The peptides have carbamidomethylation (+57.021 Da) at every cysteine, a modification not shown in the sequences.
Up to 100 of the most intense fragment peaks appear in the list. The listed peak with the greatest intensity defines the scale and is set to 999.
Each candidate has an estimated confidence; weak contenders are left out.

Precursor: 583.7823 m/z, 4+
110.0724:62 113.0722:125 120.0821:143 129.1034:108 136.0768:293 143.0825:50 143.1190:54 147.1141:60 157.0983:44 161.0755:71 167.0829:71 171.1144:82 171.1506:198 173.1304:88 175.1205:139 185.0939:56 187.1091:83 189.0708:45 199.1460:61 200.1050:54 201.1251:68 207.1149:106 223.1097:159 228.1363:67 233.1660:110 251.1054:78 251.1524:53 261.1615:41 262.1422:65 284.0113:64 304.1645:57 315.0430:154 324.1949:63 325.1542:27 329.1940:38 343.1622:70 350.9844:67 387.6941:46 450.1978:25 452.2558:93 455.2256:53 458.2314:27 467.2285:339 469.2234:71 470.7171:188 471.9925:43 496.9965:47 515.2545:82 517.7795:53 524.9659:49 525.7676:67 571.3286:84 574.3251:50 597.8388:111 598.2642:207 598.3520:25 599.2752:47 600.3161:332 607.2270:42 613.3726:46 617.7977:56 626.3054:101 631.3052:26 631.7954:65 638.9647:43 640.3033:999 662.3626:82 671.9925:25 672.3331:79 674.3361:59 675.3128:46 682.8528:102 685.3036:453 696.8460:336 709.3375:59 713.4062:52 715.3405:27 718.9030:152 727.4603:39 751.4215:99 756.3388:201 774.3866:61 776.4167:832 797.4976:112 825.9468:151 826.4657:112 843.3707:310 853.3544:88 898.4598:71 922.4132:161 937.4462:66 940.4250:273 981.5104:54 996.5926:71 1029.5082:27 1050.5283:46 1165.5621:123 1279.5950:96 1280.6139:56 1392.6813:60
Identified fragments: {"175.1205": "y1", "304.1645": "y2", "467.2285": "y3", "598.2642": "y4", "685.3036": "y5", "756.3388": "y6", "843.3707": "y7", "940.4250": "y8", "470.7171": "y8++", "450.1978": "y3-NH3", "922.4132": "y8-H2O", "898.4598": "y15-H2O++", "343.1622": "int LDN", "120.0821": "imm(F)", "136.0768": "imm(Y)"}
Best match: LEFERVYLDNLPSASMYER
How sure: 90%
Modifications: none
Monoisotopic mass: 2331.1205 Da
Precursor mass error: -8.8 ppm
Protein's organism: Homo sapiens
Order not fixed by the main ion series: L1-L11

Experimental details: The sample comes from Homo sapiens. Frag. method: HCD.